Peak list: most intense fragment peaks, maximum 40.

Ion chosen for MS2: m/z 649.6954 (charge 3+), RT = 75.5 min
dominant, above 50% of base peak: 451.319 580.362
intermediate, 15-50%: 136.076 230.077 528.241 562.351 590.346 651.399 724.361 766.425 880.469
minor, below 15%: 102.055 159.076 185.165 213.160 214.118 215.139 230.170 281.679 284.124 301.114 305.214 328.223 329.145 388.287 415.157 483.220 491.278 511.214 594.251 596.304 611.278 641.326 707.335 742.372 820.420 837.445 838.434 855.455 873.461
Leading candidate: IGNNEITILVNDAEK(tmtpro)
Certainty: confident
Molecular formula: C78[13C]7H144N20[15N]2O29
Intensity explained: 74%
Bond coverage: 9 of 14
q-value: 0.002
Protein match: ATP synthase epsilon chain, chloroplastic (atpE, P09468)
Location: 69-83
Precursor neutral mass: 1946.064 Da
Fragment ions: 451.319 -> y1; 580.362 -> y2; 651.399 -> y3; 766.425 -> y4; 880.469 -> y5; 528.241 -> b5; 641.326 -> b6; 742.372 -> b7; 855.455 -> b8; 562.351 -> y2-H2O; 281.679 -> y2-H2O(2+); 511.214 -> b5-NH3; 724.361 -> b7-H2O; 837.445 -> b8-H2O; 838.434 -> b8-NH3; 185.165 -> int(LV-CO); 213.160 -> int(LV); 214.118 -> int(VN); 215.139 -> int(IT); 230.077 -> int(ND); 301.114 -> int(NDA); 328.223 -> int(ITI); 329.145 -> int(VND); 415.157 -> int(GNNE); 102.055 -> imm(E); 305.214 -> intact tag

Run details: Organism: Arabidopsis thaliana. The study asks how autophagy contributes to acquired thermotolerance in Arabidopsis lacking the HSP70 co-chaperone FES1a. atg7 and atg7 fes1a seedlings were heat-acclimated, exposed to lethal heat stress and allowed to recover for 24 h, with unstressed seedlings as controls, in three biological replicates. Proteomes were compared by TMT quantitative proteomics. Sample conditions: material: seedlings; medium: MS solid medium. Proteins were digested with trypsin. Fragmentation by HCD; spectra measured on Q Exactive HF.